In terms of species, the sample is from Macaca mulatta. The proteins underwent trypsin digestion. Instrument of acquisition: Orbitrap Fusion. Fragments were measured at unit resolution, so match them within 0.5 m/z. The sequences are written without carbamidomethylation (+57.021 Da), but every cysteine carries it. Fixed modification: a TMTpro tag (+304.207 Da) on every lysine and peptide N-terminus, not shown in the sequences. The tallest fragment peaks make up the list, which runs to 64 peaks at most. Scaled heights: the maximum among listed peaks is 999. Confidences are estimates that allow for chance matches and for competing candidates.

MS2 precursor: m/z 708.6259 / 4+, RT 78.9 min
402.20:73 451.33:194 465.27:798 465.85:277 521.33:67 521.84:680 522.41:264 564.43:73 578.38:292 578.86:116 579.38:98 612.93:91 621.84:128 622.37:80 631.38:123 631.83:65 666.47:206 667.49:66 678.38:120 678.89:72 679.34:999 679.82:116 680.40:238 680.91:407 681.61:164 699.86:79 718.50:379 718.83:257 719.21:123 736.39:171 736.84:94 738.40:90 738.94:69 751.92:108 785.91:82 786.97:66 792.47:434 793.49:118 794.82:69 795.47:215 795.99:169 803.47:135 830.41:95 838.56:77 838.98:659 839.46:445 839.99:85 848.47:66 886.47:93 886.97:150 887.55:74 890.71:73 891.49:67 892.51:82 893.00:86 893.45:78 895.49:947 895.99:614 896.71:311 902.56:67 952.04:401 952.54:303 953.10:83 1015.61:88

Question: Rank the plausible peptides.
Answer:
1. CVDLHIISNDVCAQVHSQK | 0.99

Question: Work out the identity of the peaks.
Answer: y(4)(2+) at 402.20; y(1) at 451.33; b(1) at 465.27; b(6)(2+) at 521.84; b(2) at 564.43; b(7)(2+) at 578.38; y(2) at 579.38; b(8)(2+) at 621.84; y(8)(2+) at 631.38; y(3) at 666.47; y(3)+i at 667.49; b(9)(2+) at 678.89; b(3) at 679.34; y(9)(2+) at 680.91; y(16)(3+) at 718.50; b(10)(2+) at 736.39; y(10)(2+) at 738.40; b(11)(2+) at 785.91; b(4) at 792.47; b(4)+i at 793.49; y(11)(2+) at 795.47; y(4) at 803.47; y(12)(2+) at 838.98; b(13)-H2O(2+) at 892.51; y(13)(2+) at 895.49; y(5) at 902.56; y(14)(2+) at 952.04

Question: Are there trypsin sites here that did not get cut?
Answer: No site was missed.

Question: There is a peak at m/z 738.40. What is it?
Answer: The signal at m/z 738.40 is annotated y(10)(2+): the last 10 residues (DVCAQVHSQK), charge 2+.

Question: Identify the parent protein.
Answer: Prostate-specific antigen (KLK3, P33619), residues 173 to 191 (shared; other genes: 2).